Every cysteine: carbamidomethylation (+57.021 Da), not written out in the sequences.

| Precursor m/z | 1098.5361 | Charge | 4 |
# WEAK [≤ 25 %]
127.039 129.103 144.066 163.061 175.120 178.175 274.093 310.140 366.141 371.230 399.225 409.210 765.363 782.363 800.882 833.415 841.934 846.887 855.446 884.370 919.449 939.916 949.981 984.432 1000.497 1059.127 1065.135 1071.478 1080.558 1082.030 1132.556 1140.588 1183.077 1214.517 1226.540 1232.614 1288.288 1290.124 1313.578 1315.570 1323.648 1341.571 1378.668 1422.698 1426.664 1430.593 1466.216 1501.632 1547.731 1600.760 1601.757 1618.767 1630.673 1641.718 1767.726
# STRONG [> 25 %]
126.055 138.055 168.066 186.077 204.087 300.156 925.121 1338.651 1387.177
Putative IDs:
1. LADVMAQTHIENHSAPPDVTTYTSEHSIQVERPQGSTTSR [high]
Modified residues: none
Molecular formula: C184H292N56O67S
Calculated mass: 4390.0884 Da
Mass error: +6.1 ppm
Share of listed intensity explained: 40%
Source protein: Disco interacting protein 2 homolog C (Dip2c, E9PWR4)
Protein's organism: Mus musculus
Neutral mass: 4390.115 Da
Residues whose order the peaks leave open: L1-D3, M5-I10, E11-N12, S24-E25, H26-R32, P33-S39
Interpreted peaks:
- 175.120: y1
- 300.156: b3
- 310.140: int. PPD
- 371.230: a4
- 399.225: b4
- 409.210: int. PPDV
- 765.363: b14-H2O²⁺
- 800.882: b15-H2O²⁺
- 833.415: y8
- 841.934: y15²⁺
- 925.121: y25³⁺
- 949.981: y17²⁺
- 1000.497: y18²⁺
- 1080.558: b10
- 1082.030: y19²⁺
- 1132.556: y20²⁺
- 1183.077: y21²⁺
- 1232.614: y22²⁺
- 1290.124: y23²⁺
- 1323.648: b12
- 1338.651: y24²⁺
- 1378.668: y25-NH3²⁺
- 1387.177: y25²⁺
- 1422.698: y26²⁺
- 1466.216: y27²⁺
- 1547.731: b14
- 1600.760: b15-H2O
- 1601.757: b15-NH3
- 1618.767: b15

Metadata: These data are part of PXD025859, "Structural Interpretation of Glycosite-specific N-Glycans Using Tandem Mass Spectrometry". Conditions of this sample: organism: Mus musculus; material: brain; treatment: untreated; extract: MAX glycopeptide enrichment. Peptides were generated by digestion with trypsin. Instrument used: Orbitrap Fusion Lumos. Fragmentation used: HCD.